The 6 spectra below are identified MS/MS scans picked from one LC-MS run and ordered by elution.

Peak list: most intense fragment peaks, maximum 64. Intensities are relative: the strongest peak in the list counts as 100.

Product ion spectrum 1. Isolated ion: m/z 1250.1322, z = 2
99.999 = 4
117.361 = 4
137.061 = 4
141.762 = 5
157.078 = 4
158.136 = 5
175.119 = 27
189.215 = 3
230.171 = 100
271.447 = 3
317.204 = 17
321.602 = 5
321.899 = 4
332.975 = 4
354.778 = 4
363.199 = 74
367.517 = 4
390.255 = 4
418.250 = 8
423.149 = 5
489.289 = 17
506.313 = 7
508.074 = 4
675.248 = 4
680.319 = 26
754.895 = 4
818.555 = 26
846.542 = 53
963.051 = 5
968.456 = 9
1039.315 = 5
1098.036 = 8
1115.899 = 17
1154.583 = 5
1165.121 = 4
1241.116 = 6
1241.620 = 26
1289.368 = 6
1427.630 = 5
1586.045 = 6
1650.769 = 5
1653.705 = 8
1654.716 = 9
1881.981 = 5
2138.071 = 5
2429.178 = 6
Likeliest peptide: (tmt)-STAK(tmt)PESTTNSQETTDSTR - high, 90%
PTMs: a TMT 6/10/11-plex tag on the N-terminus and a TMT 6/10/11-plex tag on K4
Mass error: -0.1 ppm
Bonds covered: 8 of 18
Source protein: Proline rich basic protein 1 (Prob1, A0A087WR45)
Species: Mus musculus
Peak labels:
175.119 y1
363.199 y3
680.319 y6
1427.630 y13
1653.705 y15
317.204 b1
418.250 b2
489.289 b3
846.542 b4
1154.583 b18-NH3++
390.255 a2
818.555 a4
1241.116 prec-H2O++
1241.620 prec-NH3++
230.171 tag ion
1654.716 y15 M+1

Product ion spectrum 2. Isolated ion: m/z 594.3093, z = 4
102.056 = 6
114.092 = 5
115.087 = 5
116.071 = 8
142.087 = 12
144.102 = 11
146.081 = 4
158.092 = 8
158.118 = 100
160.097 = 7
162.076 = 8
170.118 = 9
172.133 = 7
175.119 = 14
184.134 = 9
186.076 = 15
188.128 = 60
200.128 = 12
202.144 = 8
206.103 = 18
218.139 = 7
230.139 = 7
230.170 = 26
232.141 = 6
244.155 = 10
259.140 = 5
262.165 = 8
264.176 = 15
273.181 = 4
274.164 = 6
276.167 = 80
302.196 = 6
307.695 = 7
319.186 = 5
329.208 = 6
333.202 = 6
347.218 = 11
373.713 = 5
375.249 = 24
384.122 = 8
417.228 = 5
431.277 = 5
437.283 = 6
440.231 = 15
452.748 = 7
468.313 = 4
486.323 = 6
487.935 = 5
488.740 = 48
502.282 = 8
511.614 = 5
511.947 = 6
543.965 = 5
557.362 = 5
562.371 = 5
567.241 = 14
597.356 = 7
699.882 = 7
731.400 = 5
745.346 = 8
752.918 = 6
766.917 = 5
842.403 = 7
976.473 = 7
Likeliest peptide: (tmt)-RVEC(cam)SDQK(tmt)APPAGEDTR - high, 90%
PTMs: a TMT 6/10/11-plex tag on the N-terminus, carbamidomethylation on C4 and a TMT 6/10/11-plex tag on K8
Mass error: -1.3 ppm
Bonds covered: 7 of 16
Source protein: Tripartite motif-containing protein 72 (Trim72, Q1XH17)
Species: Mus musculus
Peak labels:
175.119 y1
276.167 y2
745.346 y7
842.403 y8
699.882 y11++
307.695 b3++
976.473 b6
488.740 b6++
731.400 b8++
487.935 b8+++
766.917 b9++
511.614 b9+++
543.965 b10+++
158.092 y1-NH3
259.140 y2-NH3
468.313 b2-NH3
597.356 b3-NH3
557.362 internal-QK(tmt)A
567.241 internal-PPAGED
102.056 Imm-E
230.170 tag ion
511.947 b9+++ M+1

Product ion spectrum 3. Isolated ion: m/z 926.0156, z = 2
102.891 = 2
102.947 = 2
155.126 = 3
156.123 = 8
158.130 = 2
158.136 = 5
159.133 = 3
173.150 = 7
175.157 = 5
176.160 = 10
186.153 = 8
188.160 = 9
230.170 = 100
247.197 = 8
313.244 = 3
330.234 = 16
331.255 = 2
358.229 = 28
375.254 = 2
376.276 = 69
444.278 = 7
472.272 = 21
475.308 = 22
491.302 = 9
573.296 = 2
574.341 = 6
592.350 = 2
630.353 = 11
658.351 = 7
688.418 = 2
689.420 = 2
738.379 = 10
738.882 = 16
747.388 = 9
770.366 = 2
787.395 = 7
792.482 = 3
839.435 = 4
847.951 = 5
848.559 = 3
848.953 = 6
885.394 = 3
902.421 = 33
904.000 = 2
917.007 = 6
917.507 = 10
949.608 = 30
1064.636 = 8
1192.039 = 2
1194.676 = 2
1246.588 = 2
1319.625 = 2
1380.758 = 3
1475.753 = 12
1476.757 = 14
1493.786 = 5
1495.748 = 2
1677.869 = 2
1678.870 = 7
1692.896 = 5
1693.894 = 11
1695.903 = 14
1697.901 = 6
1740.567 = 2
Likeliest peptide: (tmt)-QNWEDTK(tmt)DK(tmt) - very high, 99%
PTMs: a TMT 6/10/11-plex tag on the N-terminus, a TMT 6/10/11-plex tag on K7 and a TMT 6/10/11-plex tag on K9
Mass error: +1.3 ppm
Bonds covered: 8 of 8
Peak labels:
376.276 y1
491.302 y2
848.559 y3
949.608 y4
475.308 y4++
1064.636 y5
358.229 b1
472.272 b2
658.351 b3
787.395 b4
902.421 b5
1475.753 b8
738.379 b8++
770.366 b4-NH3
885.394 b5-NH3
330.234 a1
444.278 a2
630.353 a3
917.007 prec-H2O++
917.507 prec-NH3++
574.341 internal-DTK(tmt)
230.170 tag ion
738.882 b8++ M+1
1476.757 b8 M+1

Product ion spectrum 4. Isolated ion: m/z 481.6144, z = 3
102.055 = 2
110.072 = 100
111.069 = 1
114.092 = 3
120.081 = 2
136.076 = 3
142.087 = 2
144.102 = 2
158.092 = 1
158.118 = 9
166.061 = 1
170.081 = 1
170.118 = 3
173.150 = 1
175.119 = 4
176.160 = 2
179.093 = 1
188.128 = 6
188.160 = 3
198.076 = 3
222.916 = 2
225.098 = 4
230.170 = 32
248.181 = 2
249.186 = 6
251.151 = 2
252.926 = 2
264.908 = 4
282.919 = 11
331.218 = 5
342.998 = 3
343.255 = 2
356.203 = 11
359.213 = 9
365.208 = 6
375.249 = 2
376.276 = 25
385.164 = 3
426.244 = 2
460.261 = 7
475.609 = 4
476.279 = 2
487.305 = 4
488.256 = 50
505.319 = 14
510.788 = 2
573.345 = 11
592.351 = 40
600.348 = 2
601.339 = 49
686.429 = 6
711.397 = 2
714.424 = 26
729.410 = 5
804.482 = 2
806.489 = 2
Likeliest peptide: (tmt)-EELLHSEK(tmt) - very high, 99%
PTMs: a TMT 6/10/11-plex tag on the N-terminus and a TMT 6/10/11-plex tag on K8
Mass error: +2.2 ppm
Bonds covered: 7 of 7
Source protein: Probable ATP-dependent RNA helicase DDX56 (Ddx56, Q9D0R4)
Species: Mus musculus
Peak labels:
376.276 y1
505.319 y2
592.351 y3
729.410 y4
365.208 y4++
359.213 b1
488.256 b2
601.339 b3
714.424 b4
426.244 b5++
487.305 y2-H2O
711.397 y4-H2O
356.203 y4-H2O++
331.218 a1
460.261 a2
573.345 a3
686.429 a4
475.609 prec-H2O+++
225.098 internal-HS
251.151 internal-LH
102.055 Imm-E
110.072 Imm-H
230.170 tag ion

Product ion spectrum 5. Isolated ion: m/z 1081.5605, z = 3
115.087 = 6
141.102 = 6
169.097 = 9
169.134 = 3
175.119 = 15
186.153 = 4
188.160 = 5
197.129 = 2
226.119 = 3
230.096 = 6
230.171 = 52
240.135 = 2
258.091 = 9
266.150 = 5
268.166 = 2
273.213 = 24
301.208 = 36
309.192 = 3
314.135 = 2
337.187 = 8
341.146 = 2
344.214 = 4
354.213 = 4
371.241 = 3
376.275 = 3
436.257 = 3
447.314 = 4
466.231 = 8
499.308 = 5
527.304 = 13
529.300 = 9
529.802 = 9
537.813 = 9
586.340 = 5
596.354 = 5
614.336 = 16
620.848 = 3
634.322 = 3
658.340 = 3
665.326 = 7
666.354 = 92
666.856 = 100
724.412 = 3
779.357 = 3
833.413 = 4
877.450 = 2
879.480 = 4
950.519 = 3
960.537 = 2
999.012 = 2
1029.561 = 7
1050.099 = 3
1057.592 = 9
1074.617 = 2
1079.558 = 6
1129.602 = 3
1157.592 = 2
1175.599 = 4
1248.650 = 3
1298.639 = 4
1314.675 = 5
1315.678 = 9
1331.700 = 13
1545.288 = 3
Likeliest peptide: (tmt)-APESPPAAEPAPAVGPAGDPC(cam)PPRQPQPVR - high, 90%
PTMs: a TMT 6/10/11-plex tag on the N-terminus and carbamidomethylation on C21
Mass error: +2.8 ppm
Bonds covered: 12 of 29
Source protein: Polymerase (RNA) II (DNA directed) polypeptide M (Polr2m, A0A3B2WBC6)
Species: Mus musculus
Peak labels:
175.119 y1
371.241 y3
596.354 y5
724.412 y6
1074.617 y9
537.813 y9++
1331.700 y11
666.354 y11++
301.208 b1
527.304 b3
614.336 b4
879.480 b7
950.519 b8
1079.558 b9
354.213 y3-NH3
960.537 y8-NH3
1057.592 y9-NH3
529.300 y9-NH3++
1314.675 y11-NH3
273.213 a1
586.340 a4
141.102 internal-PA-CO
169.097 internal-PA
169.134 internal-PV-CO
197.129 internal-PV
226.119 internal-QP
230.096 internal-PC(cam)-CO
240.135 internal-PAA
258.091 internal-PC(cam)
266.150 internal-PPA
268.166 internal-PAV
314.135 internal-PES
337.187 internal-PPAA
341.146 internal-PAGD
436.257 internal-PAPAV
466.231 internal-PPAAE
230.171 tag ion
529.802 y9-NH3++ M+1
666.856 y11++ M+1

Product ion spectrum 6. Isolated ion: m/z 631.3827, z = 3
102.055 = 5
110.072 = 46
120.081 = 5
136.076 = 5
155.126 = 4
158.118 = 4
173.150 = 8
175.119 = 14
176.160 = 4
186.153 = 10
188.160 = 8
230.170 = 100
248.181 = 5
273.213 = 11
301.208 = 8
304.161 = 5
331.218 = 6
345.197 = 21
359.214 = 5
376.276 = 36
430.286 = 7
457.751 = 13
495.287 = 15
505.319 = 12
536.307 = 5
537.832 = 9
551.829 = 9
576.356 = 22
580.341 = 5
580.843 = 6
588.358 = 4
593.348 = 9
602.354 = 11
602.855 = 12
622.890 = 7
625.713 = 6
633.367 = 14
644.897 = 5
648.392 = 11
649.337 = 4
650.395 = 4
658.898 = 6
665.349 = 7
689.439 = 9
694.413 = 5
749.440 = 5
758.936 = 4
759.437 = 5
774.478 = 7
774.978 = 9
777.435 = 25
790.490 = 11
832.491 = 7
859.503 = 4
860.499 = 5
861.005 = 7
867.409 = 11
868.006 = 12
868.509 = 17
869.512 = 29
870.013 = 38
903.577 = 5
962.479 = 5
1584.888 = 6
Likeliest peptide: (tmt)-DTGEK(tmt)LTIAEK(tmt) - very high, 99%
PTMs: a TMT 6/10/11-plex tag on the N-terminus, a TMT 6/10/11-plex tag on K5 and a TMT 6/10/11-plex tag on K11
Mass error: +1.5 ppm
Bonds covered: 7 of 10
Source protein: Bifunctional glutamate/proline--tRNA ligase (Eprs1, Q8CGC7)
Species: Mus musculus
Peak labels:
376.276 y1
505.319 y2
576.356 y3
689.439 y4
790.490 y5
903.577 y6
774.478 y10++
345.197 b1
495.287 b5++
551.829 b6++
602.354 b7++
658.898 b8++
694.413 b9++
758.936 b10++
593.348 b7-H2O++
625.713 prec-NH3+++
102.055 Imm-E
230.170 tag ion
602.855 b7++ M+1
759.437 b10++ M+1
774.978 y10++ M+1

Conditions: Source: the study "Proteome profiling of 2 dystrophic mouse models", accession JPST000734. The sample was taken from Mus musculus. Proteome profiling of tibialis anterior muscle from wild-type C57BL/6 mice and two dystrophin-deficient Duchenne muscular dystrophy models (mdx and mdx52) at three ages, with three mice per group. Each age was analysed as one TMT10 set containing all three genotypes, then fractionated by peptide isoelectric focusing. Sample conditions: strain: C57BL/6 background; material: tibialis anterior muscle; health: mixed: healthy and Duchenne muscular dystrophy models; time: 16 weeks of age; multiplexed genotypes: wild type, mdx, mdx52 (3 mice each); fraction: IEF fraction 59. enzyme=trypsin. Instrument: Q Exactive (fragmentation by HCD).